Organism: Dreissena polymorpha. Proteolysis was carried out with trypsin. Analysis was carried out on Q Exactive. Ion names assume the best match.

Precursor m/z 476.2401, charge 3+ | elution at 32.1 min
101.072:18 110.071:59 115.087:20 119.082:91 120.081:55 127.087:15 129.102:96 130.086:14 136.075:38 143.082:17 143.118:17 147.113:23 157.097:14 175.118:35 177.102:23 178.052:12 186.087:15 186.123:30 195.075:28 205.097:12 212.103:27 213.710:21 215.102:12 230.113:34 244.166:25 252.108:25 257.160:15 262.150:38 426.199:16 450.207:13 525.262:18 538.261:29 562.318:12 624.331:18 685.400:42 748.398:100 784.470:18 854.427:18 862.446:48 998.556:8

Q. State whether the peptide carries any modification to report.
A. No, none to report.

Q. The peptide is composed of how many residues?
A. 12 residues long.

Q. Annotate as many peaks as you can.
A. imm Q at 101.072, imm H at 110.071, imm F at 120.081, y1 at 175.118, b2-H2O at 212.103, b2 at 230.113, y2 at 262.150, int. PTHN at 450.207, y4 at 538.261, y6 at 748.398, y7 at 862.446

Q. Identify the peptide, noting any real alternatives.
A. TQPTHNPIFESR
Estimated probability: 99%

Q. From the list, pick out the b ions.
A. b2.

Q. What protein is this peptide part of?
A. EGF-like domain-containing protein (DPMN_003895, A0A9D4MP67), residues 3273 to 3284.

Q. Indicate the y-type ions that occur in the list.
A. y1, y2, y4, y6 and y7.

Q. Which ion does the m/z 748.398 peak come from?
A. The peak at m/z 748.398 is y6: the last 6 residues (PIFESR), charge 1+.